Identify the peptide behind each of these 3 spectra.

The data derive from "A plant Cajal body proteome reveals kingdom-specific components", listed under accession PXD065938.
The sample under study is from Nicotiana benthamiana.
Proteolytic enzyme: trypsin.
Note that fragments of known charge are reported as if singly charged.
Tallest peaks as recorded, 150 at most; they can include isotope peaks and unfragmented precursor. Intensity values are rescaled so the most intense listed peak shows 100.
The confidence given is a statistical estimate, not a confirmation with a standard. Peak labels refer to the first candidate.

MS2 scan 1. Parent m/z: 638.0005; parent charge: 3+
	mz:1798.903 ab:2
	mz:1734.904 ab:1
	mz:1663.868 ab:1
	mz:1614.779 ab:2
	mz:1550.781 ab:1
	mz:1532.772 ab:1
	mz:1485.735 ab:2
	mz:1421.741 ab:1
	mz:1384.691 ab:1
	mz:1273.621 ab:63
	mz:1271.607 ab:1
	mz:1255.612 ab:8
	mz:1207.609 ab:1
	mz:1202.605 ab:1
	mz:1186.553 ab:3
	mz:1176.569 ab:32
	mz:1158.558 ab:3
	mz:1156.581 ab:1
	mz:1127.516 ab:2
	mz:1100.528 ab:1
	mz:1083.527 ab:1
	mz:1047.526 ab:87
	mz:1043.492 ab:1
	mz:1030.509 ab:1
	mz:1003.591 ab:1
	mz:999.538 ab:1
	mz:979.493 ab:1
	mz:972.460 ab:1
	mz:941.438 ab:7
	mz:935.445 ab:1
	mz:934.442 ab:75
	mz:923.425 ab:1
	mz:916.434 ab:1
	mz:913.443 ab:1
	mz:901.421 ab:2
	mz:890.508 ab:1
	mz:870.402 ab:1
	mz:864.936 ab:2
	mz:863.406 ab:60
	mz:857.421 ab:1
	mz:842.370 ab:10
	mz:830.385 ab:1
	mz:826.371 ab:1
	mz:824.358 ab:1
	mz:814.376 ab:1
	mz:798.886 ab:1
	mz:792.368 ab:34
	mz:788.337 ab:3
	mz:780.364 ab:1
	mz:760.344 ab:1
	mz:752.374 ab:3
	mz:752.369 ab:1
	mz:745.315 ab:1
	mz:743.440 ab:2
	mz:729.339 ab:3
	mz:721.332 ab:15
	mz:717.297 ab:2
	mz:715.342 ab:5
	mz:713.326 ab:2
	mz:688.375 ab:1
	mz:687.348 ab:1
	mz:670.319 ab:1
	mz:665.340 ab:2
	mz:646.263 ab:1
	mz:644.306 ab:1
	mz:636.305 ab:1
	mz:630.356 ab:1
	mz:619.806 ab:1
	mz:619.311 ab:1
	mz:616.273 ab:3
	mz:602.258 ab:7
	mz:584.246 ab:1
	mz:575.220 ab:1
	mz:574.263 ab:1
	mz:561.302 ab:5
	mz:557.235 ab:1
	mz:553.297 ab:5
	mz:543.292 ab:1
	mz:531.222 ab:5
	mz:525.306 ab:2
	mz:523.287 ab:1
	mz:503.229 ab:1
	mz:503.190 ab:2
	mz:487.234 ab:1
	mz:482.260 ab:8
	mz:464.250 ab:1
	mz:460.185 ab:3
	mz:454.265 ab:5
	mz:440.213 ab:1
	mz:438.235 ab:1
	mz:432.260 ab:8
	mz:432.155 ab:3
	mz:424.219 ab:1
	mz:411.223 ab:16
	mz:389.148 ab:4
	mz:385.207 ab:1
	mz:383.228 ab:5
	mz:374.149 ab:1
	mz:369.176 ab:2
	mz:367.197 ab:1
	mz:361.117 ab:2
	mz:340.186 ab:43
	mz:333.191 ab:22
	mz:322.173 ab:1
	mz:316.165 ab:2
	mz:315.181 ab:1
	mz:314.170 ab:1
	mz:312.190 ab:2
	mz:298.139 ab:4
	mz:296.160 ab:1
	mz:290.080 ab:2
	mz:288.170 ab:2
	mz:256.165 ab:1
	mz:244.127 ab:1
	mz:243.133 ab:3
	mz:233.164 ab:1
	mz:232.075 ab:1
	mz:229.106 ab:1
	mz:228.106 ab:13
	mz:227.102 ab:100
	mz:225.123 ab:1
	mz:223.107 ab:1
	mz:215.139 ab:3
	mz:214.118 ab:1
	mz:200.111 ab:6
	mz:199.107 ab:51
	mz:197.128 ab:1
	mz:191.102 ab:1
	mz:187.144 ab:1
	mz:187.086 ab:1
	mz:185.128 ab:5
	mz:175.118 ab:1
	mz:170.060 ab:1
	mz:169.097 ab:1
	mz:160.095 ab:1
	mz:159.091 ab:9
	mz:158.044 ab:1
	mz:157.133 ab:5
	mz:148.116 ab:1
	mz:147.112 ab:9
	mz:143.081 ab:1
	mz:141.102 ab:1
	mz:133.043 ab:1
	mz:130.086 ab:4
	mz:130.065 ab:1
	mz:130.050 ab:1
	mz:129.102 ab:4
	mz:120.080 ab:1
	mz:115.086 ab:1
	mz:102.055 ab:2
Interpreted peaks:
- 102.06: imm. E
- 120.08: imm. F
- 157.13: a2
- 175.12: y1
- 185.13: b2
- 636.31: y10(2+)
- 665.34: y5-CH4SO
- 729.34: y5
- 780.36: y6-CH4SO
- 798.89: y13-H2O(2+)
- 972.46: y7
- 979.49: y8-CH4SO
- 1043.49: y8
- 1156.58: y9
- 1207.61: y10-CH4SO
- 1271.61: y10
- 1384.69: y11
- 1421.74: y12-CH4SO
- 1485.74: y12
- 1550.78: y13-CH4SO
- 1614.78: y13
- 1663.87: y14-CH4SO
- 1734.90: y15-CH4SO
- 1798.90: y15
Sequences that fit:
1. LALETIDLAKDPYFM(+15.99)R - 90%

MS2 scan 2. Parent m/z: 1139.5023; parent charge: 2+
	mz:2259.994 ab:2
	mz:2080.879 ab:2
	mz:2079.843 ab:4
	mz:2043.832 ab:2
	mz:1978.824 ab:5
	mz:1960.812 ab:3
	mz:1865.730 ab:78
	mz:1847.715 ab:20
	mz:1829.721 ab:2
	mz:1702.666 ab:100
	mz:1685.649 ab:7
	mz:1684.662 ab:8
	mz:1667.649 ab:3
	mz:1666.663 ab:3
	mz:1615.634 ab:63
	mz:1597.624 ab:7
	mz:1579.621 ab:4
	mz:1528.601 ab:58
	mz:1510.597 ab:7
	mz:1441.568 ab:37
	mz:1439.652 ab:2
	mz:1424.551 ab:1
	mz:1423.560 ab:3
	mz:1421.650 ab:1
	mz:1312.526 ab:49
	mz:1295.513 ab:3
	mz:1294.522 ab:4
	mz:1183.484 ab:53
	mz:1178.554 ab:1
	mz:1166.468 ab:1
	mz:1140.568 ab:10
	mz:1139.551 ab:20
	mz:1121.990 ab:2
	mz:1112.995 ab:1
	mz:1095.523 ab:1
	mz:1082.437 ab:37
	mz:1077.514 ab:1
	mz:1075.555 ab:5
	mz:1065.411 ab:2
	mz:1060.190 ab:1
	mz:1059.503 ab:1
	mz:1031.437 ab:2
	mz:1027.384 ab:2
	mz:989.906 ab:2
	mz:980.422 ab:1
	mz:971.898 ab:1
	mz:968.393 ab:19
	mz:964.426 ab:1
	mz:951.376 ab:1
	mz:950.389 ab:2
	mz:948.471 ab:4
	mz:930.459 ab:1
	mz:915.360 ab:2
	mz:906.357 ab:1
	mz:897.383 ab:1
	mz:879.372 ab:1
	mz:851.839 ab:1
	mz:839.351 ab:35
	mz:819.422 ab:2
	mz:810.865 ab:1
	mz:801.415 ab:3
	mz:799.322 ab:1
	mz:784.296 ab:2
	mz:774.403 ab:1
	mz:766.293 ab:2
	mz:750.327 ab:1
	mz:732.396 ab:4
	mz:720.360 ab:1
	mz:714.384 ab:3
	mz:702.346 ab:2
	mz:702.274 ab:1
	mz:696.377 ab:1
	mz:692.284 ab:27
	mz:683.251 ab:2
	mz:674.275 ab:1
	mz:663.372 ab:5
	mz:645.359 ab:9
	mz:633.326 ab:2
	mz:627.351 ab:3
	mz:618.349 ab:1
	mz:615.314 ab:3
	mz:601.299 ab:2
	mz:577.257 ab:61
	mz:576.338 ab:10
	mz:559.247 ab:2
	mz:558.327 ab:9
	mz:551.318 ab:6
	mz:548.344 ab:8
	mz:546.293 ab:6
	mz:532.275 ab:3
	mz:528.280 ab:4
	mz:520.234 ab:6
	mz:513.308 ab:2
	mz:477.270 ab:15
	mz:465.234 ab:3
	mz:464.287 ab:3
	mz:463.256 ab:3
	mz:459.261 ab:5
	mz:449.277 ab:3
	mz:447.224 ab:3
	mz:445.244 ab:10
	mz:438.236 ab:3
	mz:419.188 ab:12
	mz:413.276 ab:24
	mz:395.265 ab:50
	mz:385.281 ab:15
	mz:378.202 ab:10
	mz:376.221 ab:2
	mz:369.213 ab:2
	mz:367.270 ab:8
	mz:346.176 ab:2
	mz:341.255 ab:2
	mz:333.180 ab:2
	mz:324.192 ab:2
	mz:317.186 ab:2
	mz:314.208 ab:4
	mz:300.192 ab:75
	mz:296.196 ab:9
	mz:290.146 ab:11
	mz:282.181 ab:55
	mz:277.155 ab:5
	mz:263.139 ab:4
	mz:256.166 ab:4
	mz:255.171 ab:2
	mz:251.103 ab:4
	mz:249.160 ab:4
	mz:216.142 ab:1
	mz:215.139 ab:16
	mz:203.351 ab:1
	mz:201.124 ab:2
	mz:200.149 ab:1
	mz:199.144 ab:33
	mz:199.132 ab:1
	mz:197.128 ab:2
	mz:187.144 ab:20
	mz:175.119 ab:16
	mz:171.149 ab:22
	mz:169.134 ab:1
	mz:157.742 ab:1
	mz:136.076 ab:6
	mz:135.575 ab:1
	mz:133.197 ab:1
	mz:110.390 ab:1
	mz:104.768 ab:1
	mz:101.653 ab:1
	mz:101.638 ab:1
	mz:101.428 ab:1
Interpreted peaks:
- 136.08: imm. Y
- 171.15: a2
- 175.12: y1
- 187.14: internal-TI-CO
- 197.13: internal-TI-H2O
- 199.14: b2
- 200.15: b2 isotope
- 201.12: internal-VT
- 215.14: internal-TI
- 216.14: internal-TI isotope
- 249.16: internal-IY-CO
- 251.10: internal-YS
- 277.16: internal-IY
- 282.18: b3-H2O
- 290.15: y2
- 296.20: internal-VTI-H2O
- 300.19: b3
- 314.21: internal-VTI
- 378.20: internal-TIY
- 385.28: a4
- 395.27: b4-H2O
- 413.28: b4
- 419.19: y3
- 465.23: internal-TIYS
- 477.27: internal-VTIY
- 520.23: y4
- 548.34: a5
- 558.33: b5-H2O
- 559.25: y5-H2O
- 576.34: b5
- 577.26: y5
- 645.36: b6-H2O
- 663.37: b6
- 674.28: y6-H2O
- 692.28: y6
- 732.40: b7-H2O
- 799.32: y14-H2O(2+)
- 819.42: b8-H2O
- 839.35: y7
- 851.84: y15(2+)
- 948.47: b9-H2O
- 950.39: y8-H2O
- 951.38: y8-NH3
- 968.39: y8
- 989.91: y17(2+)
- 1031.44: y18-H2O(2+)
- 1065.41: y9-NH3
- 1077.51: b10-H2O
- 1082.44: y9
- 1095.52: b10
- 1166.47: y10-NH3
- 1178.55: b11-H2O
- 1183.48: y10
- 1294.52: y11-H2O
- 1312.53: y11
- 1421.65: b13-H2O
- 1423.56: y12-H2O
- 1424.55: y12-H2O isotope
- 1439.65: b13
- 1441.57: y12
- 1510.60: y13-H2O
- 1528.60: y13
- 1597.62: y14-H2O
- 1615.63: y14
- 1684.66: y15-H2O
- 1702.67: y15
- 1847.72: y16-H2O
- 1865.73: y16
- 1960.81: y17-H2O
- 1978.82: y17
- 2079.84: y18
Sequences that fit:
1. VVTIYSSSEETNEFDGTEDR - 99%

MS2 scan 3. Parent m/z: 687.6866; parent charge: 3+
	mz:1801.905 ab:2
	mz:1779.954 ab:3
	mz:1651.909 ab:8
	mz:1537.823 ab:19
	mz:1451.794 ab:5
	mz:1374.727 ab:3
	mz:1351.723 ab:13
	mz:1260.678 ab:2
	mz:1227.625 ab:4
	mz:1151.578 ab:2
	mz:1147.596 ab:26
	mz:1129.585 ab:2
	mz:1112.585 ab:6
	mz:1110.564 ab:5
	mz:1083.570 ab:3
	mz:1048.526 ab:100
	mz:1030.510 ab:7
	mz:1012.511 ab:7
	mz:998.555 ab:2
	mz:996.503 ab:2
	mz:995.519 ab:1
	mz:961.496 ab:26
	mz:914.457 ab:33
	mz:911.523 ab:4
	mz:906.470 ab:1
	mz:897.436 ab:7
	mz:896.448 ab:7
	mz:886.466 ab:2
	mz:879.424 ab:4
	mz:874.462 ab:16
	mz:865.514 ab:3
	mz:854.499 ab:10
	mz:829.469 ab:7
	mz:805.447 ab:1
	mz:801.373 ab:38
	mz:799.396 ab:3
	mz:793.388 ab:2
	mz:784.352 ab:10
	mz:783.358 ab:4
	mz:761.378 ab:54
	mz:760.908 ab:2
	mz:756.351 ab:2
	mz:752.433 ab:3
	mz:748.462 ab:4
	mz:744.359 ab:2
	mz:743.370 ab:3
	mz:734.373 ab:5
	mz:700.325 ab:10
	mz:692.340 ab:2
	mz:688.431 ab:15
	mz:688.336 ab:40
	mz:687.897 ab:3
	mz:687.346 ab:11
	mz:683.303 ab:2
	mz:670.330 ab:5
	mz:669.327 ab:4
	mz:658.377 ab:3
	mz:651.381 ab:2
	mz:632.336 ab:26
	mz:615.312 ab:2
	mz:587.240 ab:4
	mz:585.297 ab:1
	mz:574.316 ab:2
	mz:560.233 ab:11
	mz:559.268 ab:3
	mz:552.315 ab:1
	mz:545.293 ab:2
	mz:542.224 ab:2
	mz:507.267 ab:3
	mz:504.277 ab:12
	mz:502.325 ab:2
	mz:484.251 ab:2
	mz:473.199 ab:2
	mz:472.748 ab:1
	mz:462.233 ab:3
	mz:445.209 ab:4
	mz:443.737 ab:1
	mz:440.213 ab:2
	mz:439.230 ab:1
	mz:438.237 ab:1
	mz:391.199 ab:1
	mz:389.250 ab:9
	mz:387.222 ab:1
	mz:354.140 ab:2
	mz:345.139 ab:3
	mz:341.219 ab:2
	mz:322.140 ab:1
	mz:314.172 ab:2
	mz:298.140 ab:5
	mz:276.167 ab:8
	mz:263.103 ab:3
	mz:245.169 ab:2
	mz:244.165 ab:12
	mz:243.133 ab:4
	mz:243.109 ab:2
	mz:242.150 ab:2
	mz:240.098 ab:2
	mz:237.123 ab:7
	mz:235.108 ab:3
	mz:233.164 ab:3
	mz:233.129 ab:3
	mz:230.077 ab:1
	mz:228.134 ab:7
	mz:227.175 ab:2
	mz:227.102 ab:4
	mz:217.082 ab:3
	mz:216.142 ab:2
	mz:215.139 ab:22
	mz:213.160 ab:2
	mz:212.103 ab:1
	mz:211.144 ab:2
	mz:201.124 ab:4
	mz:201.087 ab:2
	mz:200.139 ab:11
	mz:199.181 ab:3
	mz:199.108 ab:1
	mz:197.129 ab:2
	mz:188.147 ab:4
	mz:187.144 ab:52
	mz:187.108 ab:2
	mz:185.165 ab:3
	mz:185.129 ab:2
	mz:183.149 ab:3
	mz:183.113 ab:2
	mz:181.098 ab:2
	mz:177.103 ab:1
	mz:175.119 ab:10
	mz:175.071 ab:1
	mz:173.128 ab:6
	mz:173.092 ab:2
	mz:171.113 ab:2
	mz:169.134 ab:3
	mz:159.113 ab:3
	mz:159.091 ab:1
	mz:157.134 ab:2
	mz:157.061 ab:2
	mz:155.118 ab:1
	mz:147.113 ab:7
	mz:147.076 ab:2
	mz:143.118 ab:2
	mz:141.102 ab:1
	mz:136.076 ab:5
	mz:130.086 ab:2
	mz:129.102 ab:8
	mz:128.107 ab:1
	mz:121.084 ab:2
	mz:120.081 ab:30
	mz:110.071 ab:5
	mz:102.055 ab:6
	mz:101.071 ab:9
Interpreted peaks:
- 101.07: imm. Q
- 102.06: imm. E
- 147.08: internal-SS-CO
- 157.06: internal-SS-H2O
- 159.11: internal-VS-CO
- 173.13: internal-IS-CO
- 175.07: internal-SS
- 175.12: y1
- 183.11: internal-IS-H2O
- 185.17: internal-LV-CO
- 187.11: internal-VS
- 187.14: a2
- 188.15: a2 isotope
- 197.13: b2-H2O
- 200.14: internal-NL-CO
- 201.12: internal-IS
- 213.16: internal-LV
- 215.14: b2
- 216.14: b2 isotope
- 217.08: internal-SE
- 228.13: internal-NL
- 243.11: internal-QN
- 243.13: internal-LE
- 276.17: y2
- 345.14: internal-SEQ
- 387.22: internal-LVSS
- 389.25: y3
- 473.20: internal-SEQQ
- 484.25: internal-QQNL
- 504.28: y4
- 559.27: b5
- 615.31: y5-NH3
- 632.34: y5
- 743.37: y6-H2O
- 744.36: y6-NH3
- 761.38: y6
- 783.36: b7-H2O
- 784.35: b7-NH3
- 801.37: b7
- 874.46: y7
- 886.47: a8
- 896.45: b8-H2O
- 897.44: b8-NH3
- 914.46: b8
- 961.50: y8
- 995.52: b9-H2O
- 996.50: b9-NH3
- 1030.51: y9-H2O
- 1048.53: y9
- 1129.59: y10-H2O
- 1147.60: y10
- 1260.68: y11
- 1374.73: y12
Sequences that fit:
1. TISEQQNLVSSLEQDLTR - 99%